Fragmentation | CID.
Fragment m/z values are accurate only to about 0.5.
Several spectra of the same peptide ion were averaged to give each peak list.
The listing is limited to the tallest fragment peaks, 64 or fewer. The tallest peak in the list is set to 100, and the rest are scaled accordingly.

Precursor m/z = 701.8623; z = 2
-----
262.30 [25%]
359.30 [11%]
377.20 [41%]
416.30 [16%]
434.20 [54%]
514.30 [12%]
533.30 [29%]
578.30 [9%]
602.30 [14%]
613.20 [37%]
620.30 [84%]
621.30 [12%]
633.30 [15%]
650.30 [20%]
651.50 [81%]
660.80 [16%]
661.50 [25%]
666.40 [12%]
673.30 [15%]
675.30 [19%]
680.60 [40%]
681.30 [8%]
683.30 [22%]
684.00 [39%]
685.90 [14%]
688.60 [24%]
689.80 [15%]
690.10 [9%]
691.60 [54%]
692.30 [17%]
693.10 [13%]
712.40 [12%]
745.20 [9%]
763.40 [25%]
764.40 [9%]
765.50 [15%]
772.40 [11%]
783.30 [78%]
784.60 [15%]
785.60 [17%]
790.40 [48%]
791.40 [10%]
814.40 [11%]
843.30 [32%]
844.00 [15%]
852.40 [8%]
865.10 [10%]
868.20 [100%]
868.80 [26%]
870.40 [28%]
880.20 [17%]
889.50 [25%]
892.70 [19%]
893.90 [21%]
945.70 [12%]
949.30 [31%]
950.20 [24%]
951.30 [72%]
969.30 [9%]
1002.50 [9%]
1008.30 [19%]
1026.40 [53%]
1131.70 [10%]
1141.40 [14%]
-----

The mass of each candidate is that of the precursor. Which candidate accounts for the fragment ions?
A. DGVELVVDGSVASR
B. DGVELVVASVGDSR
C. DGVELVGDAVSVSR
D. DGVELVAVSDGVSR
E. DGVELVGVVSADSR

Result: B, DGVELVVASVGDSR. Matching b and y ions: 10 for A, 18 for B, 9 for C, 13 for D and 11 for E.

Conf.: 99%
Explained peaks: {"y2": 262.30, "y3": 377.20, "y4": 434.20, "y5": 533.30, "y6": 620.30, "y8": 790.40, "y9": 889.50, "y10": 1002.50, "y11": 1131.70, "b5": 514.30, "b6": 613.20, "b7": 712.40, "b8": 783.30, "b9": 870.40, "b11": 1026.40, "y6-H2O": 602.30, "y7-H2O": 673.30, "y8-H2O": 772.40, "b8-H2O": 765.50, "b9-H2O": 852.40, "y6 iso1": 621.30, "y8 iso1": 791.40}